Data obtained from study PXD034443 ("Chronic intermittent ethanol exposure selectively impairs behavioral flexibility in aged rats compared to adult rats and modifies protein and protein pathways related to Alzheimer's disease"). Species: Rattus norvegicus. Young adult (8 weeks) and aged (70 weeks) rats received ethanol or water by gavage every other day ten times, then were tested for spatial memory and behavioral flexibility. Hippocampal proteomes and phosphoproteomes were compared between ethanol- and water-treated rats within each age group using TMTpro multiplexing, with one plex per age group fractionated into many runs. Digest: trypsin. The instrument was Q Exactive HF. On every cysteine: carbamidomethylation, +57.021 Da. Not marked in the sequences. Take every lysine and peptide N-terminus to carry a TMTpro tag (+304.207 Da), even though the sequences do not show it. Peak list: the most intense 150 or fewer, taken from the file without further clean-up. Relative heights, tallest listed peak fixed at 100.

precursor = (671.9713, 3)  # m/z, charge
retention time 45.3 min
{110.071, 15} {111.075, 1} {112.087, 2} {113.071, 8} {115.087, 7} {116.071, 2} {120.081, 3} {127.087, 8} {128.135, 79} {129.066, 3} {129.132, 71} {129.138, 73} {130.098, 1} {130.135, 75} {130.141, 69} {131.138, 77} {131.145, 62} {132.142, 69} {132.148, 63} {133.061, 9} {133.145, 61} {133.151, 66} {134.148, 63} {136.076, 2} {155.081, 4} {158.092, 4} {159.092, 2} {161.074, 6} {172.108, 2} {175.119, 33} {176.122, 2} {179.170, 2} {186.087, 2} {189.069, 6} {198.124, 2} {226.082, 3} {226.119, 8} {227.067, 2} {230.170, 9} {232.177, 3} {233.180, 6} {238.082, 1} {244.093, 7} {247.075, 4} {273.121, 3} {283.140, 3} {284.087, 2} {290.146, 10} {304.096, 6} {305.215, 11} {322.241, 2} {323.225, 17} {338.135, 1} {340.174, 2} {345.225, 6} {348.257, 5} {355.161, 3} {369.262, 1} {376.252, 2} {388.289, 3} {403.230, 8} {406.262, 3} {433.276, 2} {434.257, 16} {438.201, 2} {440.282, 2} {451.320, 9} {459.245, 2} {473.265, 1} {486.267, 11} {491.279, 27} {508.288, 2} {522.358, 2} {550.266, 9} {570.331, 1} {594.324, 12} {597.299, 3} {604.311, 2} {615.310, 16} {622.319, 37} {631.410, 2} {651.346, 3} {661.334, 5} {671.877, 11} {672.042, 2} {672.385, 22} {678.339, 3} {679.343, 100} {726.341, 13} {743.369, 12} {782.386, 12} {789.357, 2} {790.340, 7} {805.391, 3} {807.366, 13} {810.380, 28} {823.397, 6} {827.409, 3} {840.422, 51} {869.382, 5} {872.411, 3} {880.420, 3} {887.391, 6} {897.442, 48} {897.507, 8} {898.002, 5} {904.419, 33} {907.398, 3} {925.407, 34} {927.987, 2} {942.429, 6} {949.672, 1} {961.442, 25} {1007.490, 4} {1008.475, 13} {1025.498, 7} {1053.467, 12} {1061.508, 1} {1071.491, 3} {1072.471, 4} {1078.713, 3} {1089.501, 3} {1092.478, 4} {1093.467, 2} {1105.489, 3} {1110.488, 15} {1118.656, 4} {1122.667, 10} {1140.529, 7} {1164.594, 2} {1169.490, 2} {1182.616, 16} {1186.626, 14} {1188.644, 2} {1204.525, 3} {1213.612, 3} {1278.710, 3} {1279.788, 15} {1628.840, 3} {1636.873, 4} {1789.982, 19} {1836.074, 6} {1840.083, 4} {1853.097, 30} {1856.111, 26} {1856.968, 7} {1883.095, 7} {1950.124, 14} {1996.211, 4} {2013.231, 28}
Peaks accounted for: y1 +R = 175.119 | y2 +D = 290.146 | y3 +I = 403.230 | y4 +M[Oxidation] = 550.266 | y6 +QE = 807.366 | y7 +P = 904.419 | y8 +G = 961.442 | y9 +Q = 1089.501 | y10 +D = 1204.525 | b1 +E = 434.257 | b2 +G = 491.279 | b3 +M = 622.319 | b4 +G = 679.343 | b5 +M = 810.380 | b6 +D = 925.407 | b7 +Q = 1053.467 | b8 +G = 1110.488 | y1-NH3 = 158.092 | y2-NH3 = 273.121 | y4-CH4SO = 486.267 | y5-CH4SO = 615.310 | y6-CH4SO = 743.369 | y6-H2O = 789.357 | y6-NH3 = 790.340 | y7-CH4SO = 840.422 | y7-NH3 = 887.391 | y8-CH4SO = 897.442 | y9-CH4SO = 1025.498 | y9-H2O = 1071.491 | y9-NH3 = 1072.471 | y10-CH4SO = 1140.529 | b2-H2O = 473.265 | b3-H2O = 604.311 | b4-H2O = 661.334 | b6-H2O = 907.398 | b8-H2O = 1092.478 | b8-NH3 = 1093.467 | a1 = 406.262 | a3 = 594.324 | a4 = 651.346 | a5 = 782.386 | internal GP-CO = 127.087 | internal GP = 155.081 | internal GM-CO = 161.074 | internal QG = 186.087 | internal GM = 189.069 | internal PQ-CO = 198.124 | internal PQ = 226.119 | internal DQ = 244.093 | internal MD = 247.075 | internal QGP = 283.140 | internal GMD = 304.096 | internal PQE = 355.161 | imm R-NH3 = 112.087 | cleaved tag = 305.215 | reporter = 128.135 | reporter = 129.132 | reporter = 129.138 | reporter = 130.135 | reporter = 130.141 | reporter = 131.138 | reporter = 131.145 | reporter = 132.142 | reporter = 132.148 | reporter = 133.145 | reporter = 133.151 | reporter = 134.148 | y1 M+1 = 176.122
Rank 1: EGMGMDQGPQEM[Oxidation]IDR (prob. 99%)
Modifications: oxidation on M12
Chemical formula: C74[13C]7H133N21[15N]2O30S3
Mass error: -0.3 ppm
Matched intensity: 76%
Bonds covered: 13 of 14
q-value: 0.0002
Protein's organism: Rattus norvegicus
Order not fixed by the main ion series: Q10-E11